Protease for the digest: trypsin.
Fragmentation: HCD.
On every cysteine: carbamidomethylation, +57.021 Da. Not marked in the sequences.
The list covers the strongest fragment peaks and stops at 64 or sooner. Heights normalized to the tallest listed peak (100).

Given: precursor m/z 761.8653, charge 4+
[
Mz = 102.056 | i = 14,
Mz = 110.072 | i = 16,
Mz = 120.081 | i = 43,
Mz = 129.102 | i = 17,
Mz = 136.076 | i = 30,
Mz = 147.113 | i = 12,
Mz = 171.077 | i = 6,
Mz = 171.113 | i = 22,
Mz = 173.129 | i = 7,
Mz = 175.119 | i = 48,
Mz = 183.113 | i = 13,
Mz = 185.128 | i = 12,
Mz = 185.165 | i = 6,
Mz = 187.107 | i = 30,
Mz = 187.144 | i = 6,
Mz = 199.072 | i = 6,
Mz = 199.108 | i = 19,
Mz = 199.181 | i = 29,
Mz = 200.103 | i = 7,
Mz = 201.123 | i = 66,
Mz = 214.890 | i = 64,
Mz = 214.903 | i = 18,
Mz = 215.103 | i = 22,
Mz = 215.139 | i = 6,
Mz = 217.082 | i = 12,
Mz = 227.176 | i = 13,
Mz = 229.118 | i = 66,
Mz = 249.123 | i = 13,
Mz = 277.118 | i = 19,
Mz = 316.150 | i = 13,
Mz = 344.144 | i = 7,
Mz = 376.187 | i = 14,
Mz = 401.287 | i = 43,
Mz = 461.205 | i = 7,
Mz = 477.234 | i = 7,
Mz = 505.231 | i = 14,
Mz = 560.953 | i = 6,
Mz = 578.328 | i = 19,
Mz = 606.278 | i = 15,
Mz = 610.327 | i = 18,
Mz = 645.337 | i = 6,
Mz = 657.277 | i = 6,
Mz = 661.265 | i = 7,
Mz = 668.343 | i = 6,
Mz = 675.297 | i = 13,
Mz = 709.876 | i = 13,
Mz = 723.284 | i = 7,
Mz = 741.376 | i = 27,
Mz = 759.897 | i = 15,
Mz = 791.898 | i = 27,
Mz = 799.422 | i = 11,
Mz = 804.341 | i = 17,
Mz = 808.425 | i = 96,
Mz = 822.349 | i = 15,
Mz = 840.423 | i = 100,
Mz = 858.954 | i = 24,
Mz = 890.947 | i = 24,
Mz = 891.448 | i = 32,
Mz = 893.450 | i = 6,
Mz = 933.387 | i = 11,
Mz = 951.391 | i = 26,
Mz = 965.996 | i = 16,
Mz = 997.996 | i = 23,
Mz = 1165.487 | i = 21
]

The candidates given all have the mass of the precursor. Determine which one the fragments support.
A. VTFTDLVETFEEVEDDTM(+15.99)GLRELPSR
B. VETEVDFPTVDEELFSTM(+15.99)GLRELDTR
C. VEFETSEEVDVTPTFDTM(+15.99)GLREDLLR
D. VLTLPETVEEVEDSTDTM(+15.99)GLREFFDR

The peptide is VEFETSEEVDVTPTFDTM(+15.99)GLREDLLR (C). Matched b and y fragment ions: 2 for A, 2 for B, 15 for C and 1 for D.

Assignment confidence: very high, 99%
Peak annotations:
102.06  immonium E
120.08  immonium F
171.11  int. GL
175.12  y(1)
187.11  int. VD-CO
199.07  int. SE-H2O
199.11  int. TP
199.18  int. LL-CO
201.12  a(2)
215.10  int. VD
217.08  int. SE
227.18  int. LL
229.12  b(2)
249.12  int. TF
277.12  int. EF
316.15  int. DVT
344.14  int. EVD
376.19  b(3)
401.29  y(3)
461.21  int. PTFD
477.23  a(4)
505.23  b(4)
578.33  y(10)-CH4SO++
606.28  b(5)
610.33  y(10)++
675.30  b(6)-H2O
741.38  y(12)++
759.90  y(13)-CH4SO++
791.90  y(13)++
804.34  b(7)-H2O
808.43  y(14)-CH4SO++
822.35  b(7)
840.42  y(14)++
858.95  y(15)-CH4SO++
890.95  y(15)++
891.45  y(15)++ iso1
933.39  b(8)-H2O
951.39  b(8)
966.00  y(17)-CH4SO++
998.00  y(17)++
1165.49  b(10)